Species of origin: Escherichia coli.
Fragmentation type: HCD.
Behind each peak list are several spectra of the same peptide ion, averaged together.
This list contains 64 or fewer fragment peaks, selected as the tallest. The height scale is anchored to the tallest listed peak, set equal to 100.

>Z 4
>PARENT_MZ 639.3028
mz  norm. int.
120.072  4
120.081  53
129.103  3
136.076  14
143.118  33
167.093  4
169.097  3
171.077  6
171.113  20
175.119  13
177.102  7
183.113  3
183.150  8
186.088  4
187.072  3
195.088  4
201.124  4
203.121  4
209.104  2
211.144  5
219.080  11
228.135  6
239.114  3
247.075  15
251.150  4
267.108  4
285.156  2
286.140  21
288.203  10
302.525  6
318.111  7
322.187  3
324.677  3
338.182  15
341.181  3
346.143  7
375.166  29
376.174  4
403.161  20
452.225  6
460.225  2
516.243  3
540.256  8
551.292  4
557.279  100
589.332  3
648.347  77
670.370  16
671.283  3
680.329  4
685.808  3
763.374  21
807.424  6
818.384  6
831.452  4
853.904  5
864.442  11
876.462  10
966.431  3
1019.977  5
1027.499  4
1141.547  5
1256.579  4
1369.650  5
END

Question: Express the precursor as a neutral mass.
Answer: From (m/z − 1.00728) × 4 we get 2553.182 Da.

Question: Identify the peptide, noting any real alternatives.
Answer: VADMVANFAHEIDNYGHIPNGNR, 99%

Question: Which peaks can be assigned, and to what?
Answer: 120.081 -> immonium F | 136.076 -> immonium Y | 143.118 -> a2 | 167.093 -> internal-GH-CO | 171.113 -> b2 | 175.119 -> y1 | 183.150 -> internal-IP-CO | 186.088 -> internal-AN | 187.072 -> internal-AD | 195.088 -> internal-GH | 209.104 -> internal-AH | 211.144 -> internal-IP | 219.080 -> internal-DM-CO | 239.114 -> internal-HE-CO | 247.075 -> internal-DM | 251.150 -> internal-HI | 267.108 -> internal-HE | 285.156 -> internal-VAN | 286.140 -> b3 | 318.111 -> internal-ADM | 346.143 -> internal-DMV | 460.225 -> y4 | 516.243 -> b5 | 540.256 -> y5-NH3 | 557.279 -> y5 | 670.370 -> y6 | 680.329 -> y18^3 | 807.424 -> y7 | 818.384 -> y14^2 | 853.904 -> y15^2 | 864.442 -> y8 | 1019.977 -> y18^2 | 1027.499 -> y9 | 1141.547 -> y10 | 1256.579 -> y11 | 1369.650 -> y12

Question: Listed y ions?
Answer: y1, y4, y5, y6, y7, y8, y9, y10, y11, y12, y14, y15 and y18.

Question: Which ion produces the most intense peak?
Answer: Ion y5 is the peak at m/z 557.279: the last 5 residues (PNGNR), charge 1+.